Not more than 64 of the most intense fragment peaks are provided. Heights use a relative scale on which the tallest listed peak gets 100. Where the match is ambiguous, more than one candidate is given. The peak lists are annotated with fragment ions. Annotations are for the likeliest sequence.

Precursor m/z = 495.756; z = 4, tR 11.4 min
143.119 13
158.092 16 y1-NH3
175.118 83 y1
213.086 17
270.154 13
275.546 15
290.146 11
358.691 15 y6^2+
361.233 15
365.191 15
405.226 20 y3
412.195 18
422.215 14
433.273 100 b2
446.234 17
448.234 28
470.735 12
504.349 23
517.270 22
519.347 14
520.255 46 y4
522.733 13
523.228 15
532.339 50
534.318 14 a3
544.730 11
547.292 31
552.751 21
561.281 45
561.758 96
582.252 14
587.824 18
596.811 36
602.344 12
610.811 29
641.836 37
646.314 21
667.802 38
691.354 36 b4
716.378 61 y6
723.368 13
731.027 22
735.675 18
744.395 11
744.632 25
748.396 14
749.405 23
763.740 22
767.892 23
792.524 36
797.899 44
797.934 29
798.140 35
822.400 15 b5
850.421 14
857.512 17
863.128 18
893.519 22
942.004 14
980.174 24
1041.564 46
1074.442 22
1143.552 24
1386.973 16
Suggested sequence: [TMTpro]-GAEEMETVIPVDVMR
Confidence in the match: very strong
Modified residues: a TMTpro tag on the N-terminus
Calculated monoisotopic mass: 1979.0028 Da
Share of listed intensity explained: 24%
Cleavages seen: 7 of 14
Protein: Parkinson disease protein 7 (PARK7, Q99497)
Residues: 13-27
Stretches of unproven order: G1-A2, E6-I9, P10-V11, V13-M14

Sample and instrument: The sample analysed here came from Homo sapiens. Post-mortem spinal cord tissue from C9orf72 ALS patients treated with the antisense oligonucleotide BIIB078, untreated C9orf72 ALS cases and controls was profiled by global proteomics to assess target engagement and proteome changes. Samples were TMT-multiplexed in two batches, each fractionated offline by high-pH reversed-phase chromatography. Experimental condition: run type: fraction series; material: spinal cord tissue; extract: high-pH reversed-phase peptide fraction; fraction: 56. Digestion protease: trypsin. Spectra were acquired by HCD fragmentation; the instrument was Orbitrap Astral.